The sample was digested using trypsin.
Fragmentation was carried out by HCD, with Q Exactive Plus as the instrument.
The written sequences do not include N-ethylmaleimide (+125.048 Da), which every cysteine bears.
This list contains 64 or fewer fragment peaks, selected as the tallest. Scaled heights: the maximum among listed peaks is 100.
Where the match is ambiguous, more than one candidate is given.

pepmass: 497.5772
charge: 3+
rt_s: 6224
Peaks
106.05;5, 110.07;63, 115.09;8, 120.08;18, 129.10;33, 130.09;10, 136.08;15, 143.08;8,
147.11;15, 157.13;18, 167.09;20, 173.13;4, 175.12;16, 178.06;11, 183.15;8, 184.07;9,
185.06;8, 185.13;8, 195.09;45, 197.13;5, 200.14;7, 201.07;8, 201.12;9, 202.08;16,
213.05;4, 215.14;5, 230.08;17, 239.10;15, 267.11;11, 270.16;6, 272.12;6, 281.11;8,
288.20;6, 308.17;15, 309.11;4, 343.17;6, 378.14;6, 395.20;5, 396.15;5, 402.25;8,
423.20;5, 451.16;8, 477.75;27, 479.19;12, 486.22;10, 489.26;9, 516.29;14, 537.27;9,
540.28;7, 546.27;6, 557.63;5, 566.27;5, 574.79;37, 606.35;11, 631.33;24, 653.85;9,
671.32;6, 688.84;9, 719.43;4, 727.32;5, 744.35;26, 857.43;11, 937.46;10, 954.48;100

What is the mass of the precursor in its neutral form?
Neutral mass: 1489.710 Da; formula: (m/z − 1.00728) × 3.

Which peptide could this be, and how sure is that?
NDLGHPLCNNLR, high, 99%

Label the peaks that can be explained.
* 175.12 = y1
* 288.20 = y2
* 402.25 = y3
* 516.29 = y4
* 744.35 = y5
* 857.43 = y6
* 954.48 = y7
* 477.75 = y7++
* 546.27 = y8++
* 574.79 = y9++
* 631.33 = y10++
* 688.84 = y11++
* 230.08 = b2
* 727.32 = y5-NH3
* 937.46 = y7-NH3
* 566.27 = y9-NH3++
* 213.05 = b2-NH3
* 202.08 = a2
* 167.09 = internal GH-CO
* 195.09 = internal GH
* 308.17 = internal LGH
* 423.20 = internal DLGH
* 110.07 = H immonium